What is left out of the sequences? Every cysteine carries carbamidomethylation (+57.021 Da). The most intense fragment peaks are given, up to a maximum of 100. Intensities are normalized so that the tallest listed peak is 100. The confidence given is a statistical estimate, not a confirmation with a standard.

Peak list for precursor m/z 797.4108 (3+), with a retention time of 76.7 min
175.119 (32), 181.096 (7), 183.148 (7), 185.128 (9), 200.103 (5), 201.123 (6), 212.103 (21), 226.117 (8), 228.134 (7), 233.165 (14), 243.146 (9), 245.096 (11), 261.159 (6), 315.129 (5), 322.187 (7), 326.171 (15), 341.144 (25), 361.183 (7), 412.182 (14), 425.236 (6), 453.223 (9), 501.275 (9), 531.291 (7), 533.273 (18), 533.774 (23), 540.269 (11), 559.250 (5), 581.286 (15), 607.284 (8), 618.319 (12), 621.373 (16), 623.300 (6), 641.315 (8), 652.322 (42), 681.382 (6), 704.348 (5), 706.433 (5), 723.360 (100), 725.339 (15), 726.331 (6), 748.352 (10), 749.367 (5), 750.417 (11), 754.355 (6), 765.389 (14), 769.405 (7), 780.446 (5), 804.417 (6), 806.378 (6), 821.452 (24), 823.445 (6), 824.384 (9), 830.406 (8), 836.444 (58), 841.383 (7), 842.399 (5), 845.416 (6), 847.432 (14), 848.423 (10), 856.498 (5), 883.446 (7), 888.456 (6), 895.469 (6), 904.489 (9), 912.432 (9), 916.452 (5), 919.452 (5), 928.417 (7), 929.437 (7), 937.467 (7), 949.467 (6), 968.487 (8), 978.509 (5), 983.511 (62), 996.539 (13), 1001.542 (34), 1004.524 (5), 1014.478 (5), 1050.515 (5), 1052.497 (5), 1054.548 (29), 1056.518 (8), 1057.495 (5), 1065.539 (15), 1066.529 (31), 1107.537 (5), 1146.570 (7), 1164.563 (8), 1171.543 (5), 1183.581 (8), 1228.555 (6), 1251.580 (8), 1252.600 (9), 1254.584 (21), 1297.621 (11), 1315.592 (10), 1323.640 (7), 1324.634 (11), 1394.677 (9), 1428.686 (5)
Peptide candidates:
* INKPLDVDTPNEAFIAAQMFR [99%]
Chemical formula: C107H168N28O32S
Mass error: +0.2 ppm
Share of listed intensity explained: 42%
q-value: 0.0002
Protein match: Uncharacterized protein (DPMN_050942, A0A9D4HLR2)
Protein positions: 210-230
Measured neutral mass: 2389.211 Da
Residues whose order the peaks leave open: I1-N2, K3-D6, V7-T9
Peak annotations: y1 (175.119); b2 (228.134); int(NEA) (315.129); y2 (322.187); int(PLD) (326.171); int(PNE) (341.144); int(PNEA) (412.182); int(PLDV) (425.236); y3 (453.223); int(PLDVD) (540.269); int(PNEAF) (559.250); y4 (581.286); int(PLDVDT) (641.315); y5 (652.322); b6 (681.382); b13 2+ (704.348); y6 (723.360); y7 (836.444); b9-H2O (978.509); y8 (983.511); b9 (996.539); y9 (1054.548); y10 (1183.581); y11 (1297.621); y12 (1394.677)
Likely interfering peptide: TSDNGIHVLEWAPM(ox)AEGIYLR/3 at m/z 796.73, with y5 (621.373); y6 (750.417); y7 (821.452); b8 (824.384); b9 (937.467); y8 (968.487); y9 (1065.539); b11 (1252.600)

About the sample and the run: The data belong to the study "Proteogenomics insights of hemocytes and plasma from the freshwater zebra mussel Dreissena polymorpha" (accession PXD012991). The sample comes from Dreissena polymorpha. Protease for the digest: trypsin. The peptides were measured on Q Exactive.